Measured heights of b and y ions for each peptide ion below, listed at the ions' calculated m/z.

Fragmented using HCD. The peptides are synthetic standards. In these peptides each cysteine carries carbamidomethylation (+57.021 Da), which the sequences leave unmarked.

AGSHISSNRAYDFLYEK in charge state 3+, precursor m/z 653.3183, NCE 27
(147.113,30) <y1>
(276.155,20) <y2>
(353.157,30) <b4>
(439.219,10) <y3>
(466.241,30) <b5>
(630.292,60) <b12^2>
(699.371,20) <y5>
(703.826,60) <b13^2>
(746.857,100) <y12^2>
(760.368,60) <b14^2>
(803.399,70) <y13^2>
(841.900,20) <b15^2>
(871.928,10) <y14^2>
(906.421,20) <b16^2>

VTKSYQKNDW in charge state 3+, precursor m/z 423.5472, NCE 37
(201.123,15) <b2>
(205.097,60) <y1>
(320.124,38) <y2>
(329.218,4) <b3>
(416.250,6) <b4>
(434.167,12) <y3>
(534.759,12) <y8^2>
(562.262,100) <y4>
(579.314,2) <b5>
(585.283,8) <y9^2>
(690.321,23) <y5>
(853.384,15) <y6>
(940.416,42) <y7>

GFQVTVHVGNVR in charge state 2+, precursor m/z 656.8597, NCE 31
(175.119,14) <y1>
(205.097,20) <b2>
(274.187,3) <y2>
(333.156,53) <b3>
(341.193,15) <y6^2>
(388.230,2) <y3>
(390.727,4) <y7^2>
(432.224,11) <b4>
(441.251,13) <y8^2>
(445.252,36) <y4>
(490.785,16) <y9^2>
(533.272,9) <b5>
(544.320,29) <y5>
(554.815,16) <y10^2>
(628.349,4) <y11^2>
(632.340,3) <b6>
(681.379,87) <y6>
(769.399,9) <b7>
(780.448,44) <y7>
(868.468,6) <b8>
(881.495,100) <y8>
(925.489,1) <b9>
(980.564,48) <y9>
(1108.622,9) <y10>
(1138.600,1) <b11>